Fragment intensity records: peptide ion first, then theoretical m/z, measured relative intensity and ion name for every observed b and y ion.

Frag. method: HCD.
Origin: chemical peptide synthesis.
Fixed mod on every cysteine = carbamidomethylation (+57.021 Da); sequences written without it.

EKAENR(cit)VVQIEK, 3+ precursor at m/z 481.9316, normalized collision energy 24
147.113|6% = y1
258.145|3% = b2
259.153|2% = y4++
276.155|6% = y2
308.687|13% = y5++
358.221|8% = y6++
365.180|5% = b6++
389.239|11% = y3
414.714|3% = b7++
436.764|1% = y7++
458.225|2% = b4
464.248|3% = b8++
517.298|29% = y4
572.267|3% = b5
616.366|100% = y5
715.435|36% = y6
729.353|5% = b6
828.421|2% = b7

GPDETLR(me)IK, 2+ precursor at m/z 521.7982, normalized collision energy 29
147.113|19% = y1
155.081|37% = b2
260.197|8% = y2
270.108|64% = b3
392.203|10% = b7++
399.151|19% = b4
430.314|26% = y3
444.761|23% = y7++
493.287|70% = y8++
543.398|41% = y4
644.445|82% = y5
773.488|63% = y6
783.400|17% = b7
888.515|100% = y7
896.484|24% = b8

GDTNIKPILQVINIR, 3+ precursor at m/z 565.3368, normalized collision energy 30
173.056|7% = b2
175.119|9% = y1
258.169|5% = y4++
274.103|5% = b3
288.203|5% = y2
307.703|4% = y5++
371.732|4% = y6++
388.146|5% = b4
402.246|36% = y3
428.274|2% = y7++
501.230|17% = b5
515.330|100% = y4
533.343|9% = y9++
540.806|4% = b10++
597.390|33% = y10++
614.398|98% = y5
629.325|5% = b6
653.932|7% = y11++
710.954|9% = y12++
742.457|67% = y6
761.477|8% = y13++
839.462|38% = b8
855.541|10% = y7
952.546|20% = b9
1065.678|20% = y9
1080.605|11% = b10

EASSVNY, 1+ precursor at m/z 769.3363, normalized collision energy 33
182.081|40% = y1
201.087|40% = b2
288.119|37% = b3
296.124|100% = y2
375.151|50% = b4
588.262|17% = b6

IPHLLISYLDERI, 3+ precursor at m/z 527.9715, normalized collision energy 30
132.102|5% = y1
211.144|3% = b2
287.689|2% = b5++
288.203|5% = y2
323.182|8% = y5++
348.203|8% = b3
387.747|2% = b7++
404.714|2% = y6++
417.246|46% = y3
461.287|16% = b4
469.279|3% = b8++
532.273|100% = y4
574.371|34% = b5
645.357|61% = y5
686.385|2% = y11++
687.455|11% = b6
725.906|2% = b12++
774.487|13% = b7
808.420|17% = y6
895.452|18% = y7
937.551|9% = b8

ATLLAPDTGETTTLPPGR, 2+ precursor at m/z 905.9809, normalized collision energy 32
173.092|4% = b2
175.119|8% = y1
286.176|16% = b3
329.193|6% = y3
399.260|21% = b4
426.246|100% = y4
470.297|8% = b5
539.330|8% = y5
640.378|4% = y6
671.336|17% = y13++
706.854|4% = y14++
741.425|3% = y7
842.473|11% = y8
1028.537|8% = y10
1129.585|17% = y11
1244.612|3% = y12
1341.664|91% = y13
1525.786|3% = y15

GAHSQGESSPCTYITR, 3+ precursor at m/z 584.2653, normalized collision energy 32
129.066|6% = b2
175.119|11% = y1
266.125|10% = b3
276.167|12% = y2
276.661|2% = y4++
334.143|2% = b7++
353.157|9% = b4
377.659|2% = b8++
389.251|18% = y3
407.200|3% = y6++
421.175|2% = b9++
455.726|100% = y7++
469.702|2% = b10++
481.215|10% = b5
499.242|6% = y8++
538.237|10% = b6
552.314|34% = y4
653.362|61% = y5
667.279|25% = b7
738.315|2% = b14++
754.311|13% = b8
813.392|49% = y6
841.344|25% = b9
910.445|66% = y7
997.477|4% = y8
1084.509|3% = y9

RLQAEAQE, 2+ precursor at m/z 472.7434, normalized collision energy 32
148.060|29% = y1
235.148|2% = b4++
270.192|6% = b2
276.119|4% = y2
299.669|6% = b5++
335.188|1% = b6++
398.251|20% = b3
469.288|28% = b4
598.331|100% = b5
669.368|53% = b6
797.426|29% = b7

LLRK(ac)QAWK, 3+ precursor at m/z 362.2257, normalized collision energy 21
147.113|7% = y1
227.175|3% = b2
333.192|4% = y2
404.229|6% = y3
429.751|50% = y6++
486.293|100% = y7++